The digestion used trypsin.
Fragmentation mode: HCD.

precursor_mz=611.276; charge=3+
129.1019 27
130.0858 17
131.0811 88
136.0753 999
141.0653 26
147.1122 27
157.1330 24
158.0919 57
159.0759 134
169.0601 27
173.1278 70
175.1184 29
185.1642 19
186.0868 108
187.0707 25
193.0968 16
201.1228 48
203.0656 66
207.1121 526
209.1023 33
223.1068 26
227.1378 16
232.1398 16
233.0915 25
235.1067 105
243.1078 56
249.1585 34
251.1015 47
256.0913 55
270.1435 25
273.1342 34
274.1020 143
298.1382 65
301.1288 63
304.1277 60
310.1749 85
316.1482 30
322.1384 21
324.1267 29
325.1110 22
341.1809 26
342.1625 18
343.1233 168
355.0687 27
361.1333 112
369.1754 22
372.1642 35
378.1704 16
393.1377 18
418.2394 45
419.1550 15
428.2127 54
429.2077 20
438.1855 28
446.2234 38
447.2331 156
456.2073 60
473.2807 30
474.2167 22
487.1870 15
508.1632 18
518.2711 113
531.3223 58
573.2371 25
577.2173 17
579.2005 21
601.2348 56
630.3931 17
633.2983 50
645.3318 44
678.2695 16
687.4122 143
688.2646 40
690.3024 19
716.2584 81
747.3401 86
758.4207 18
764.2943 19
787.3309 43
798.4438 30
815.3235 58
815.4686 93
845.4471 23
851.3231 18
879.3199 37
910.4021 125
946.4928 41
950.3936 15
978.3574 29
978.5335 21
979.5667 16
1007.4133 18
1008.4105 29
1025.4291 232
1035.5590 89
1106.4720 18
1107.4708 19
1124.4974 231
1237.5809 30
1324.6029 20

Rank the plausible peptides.
AYSADSIVDYNDAHYK - 0.99

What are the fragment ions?
136.0753 imm Y | 207.1121 a_2+ | 1025.4291 y_8+ | 1124.4974 y_9+ | 447.2331 y_3+ | 274.1020 int. SAD | 159.0759 int. SA | 910.4021 y_7+ | 518.2711 y_4+ | 361.1333 int. SADS | 235.1067 b_2+ | 131.0811 int. SA-CO | 747.3401 y_6+ | 310.1749 y_2+ | 173.1278 int. SI-CO | 203.0656 int. DS | 298.1382 int. DSI-H2O | 301.1288 int. HY | 304.1277 b_3-H2O+ | 256.0913 int. SAD-H2O | 633.2983 y_5+ | 201.1228 int. SI | 251.1015 int. YS | 372.1642 int. AHY | 273.1342 int. HY-CO | 209.1023 int. AH | 316.1482 int. DSI | 1237.5809 y_10+ | 1008.4105 y_8-NH3+ | 324.1267 int. DAH | 147.1122 y_1+ | 129.1019 y_1-H2O+ | 141.0653 int. SA-H2O | 223.1068 int. YS-CO | 233.0915 int. YS-H2O | 187.0707 int. AD | 322.1384 b_3+ | 1324.6029 y_11+ | 1107.4708 y_9-NH3+ | 690.3024 b_7-H2O+ | 393.1377 int. DYN | 1007.4133 y_8-H2O+ | 508.1632 int. DYND | 577.2173 b_6-H2O+ | 130.0858 y_1-NH3+

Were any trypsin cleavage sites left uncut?
No.

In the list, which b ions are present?
b2 and b3.

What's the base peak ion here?
It is imm Y at m/z 136.0753: the immonium ion of tyrosine.

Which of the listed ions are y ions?
y1, y2, y3, y4, y5, y6, y7, y8, y9, y10 and y11.